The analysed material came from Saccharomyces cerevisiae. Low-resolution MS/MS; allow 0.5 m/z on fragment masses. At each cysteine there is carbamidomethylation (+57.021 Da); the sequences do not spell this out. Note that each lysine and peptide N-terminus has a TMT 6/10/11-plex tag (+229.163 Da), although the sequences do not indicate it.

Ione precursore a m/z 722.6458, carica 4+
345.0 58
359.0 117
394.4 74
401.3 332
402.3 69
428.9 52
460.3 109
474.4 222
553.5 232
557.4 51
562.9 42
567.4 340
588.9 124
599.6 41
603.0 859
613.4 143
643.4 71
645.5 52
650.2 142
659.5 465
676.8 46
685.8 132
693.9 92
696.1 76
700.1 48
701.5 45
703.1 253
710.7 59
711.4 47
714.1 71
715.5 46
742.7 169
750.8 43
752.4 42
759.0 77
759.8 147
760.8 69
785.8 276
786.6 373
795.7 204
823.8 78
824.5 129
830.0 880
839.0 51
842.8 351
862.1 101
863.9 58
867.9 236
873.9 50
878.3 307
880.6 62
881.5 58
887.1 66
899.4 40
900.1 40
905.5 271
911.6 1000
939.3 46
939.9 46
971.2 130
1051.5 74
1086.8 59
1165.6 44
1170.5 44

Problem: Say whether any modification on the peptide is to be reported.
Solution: No.

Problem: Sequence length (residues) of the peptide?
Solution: Length: 22 residues.

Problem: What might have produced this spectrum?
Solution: KEACWAISNASSGGLQRPDIIR (0.99)

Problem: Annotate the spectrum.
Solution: b2++ 359.0 | b3++ 394.4 | y3 401.3 | y3 M+1 402.3 | b4++ 474.4 | b5++ 567.4 | b6++ 603.0 | y5 613.4 | y12++ 650.2 | b7++ 659.5 | y13++ 685.8 | b8++ 703.1 | y14++ 742.7 | y6-NH3 752.4 | b10++ 795.7 | b19+++ or b11-H2O++ 830.0 | b11++ 839.0 | y16++ 842.8 | b20+++ 867.9 | y17++ 878.3 | y7-NH3 880.6 | b21+++ 905.5 | y18++ 971.2 | y20++ 1086.8

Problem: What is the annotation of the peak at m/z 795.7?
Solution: m/z 795.7 is due to b10++, that is, the first 10 residues (KEACWAISNA), charge 2+.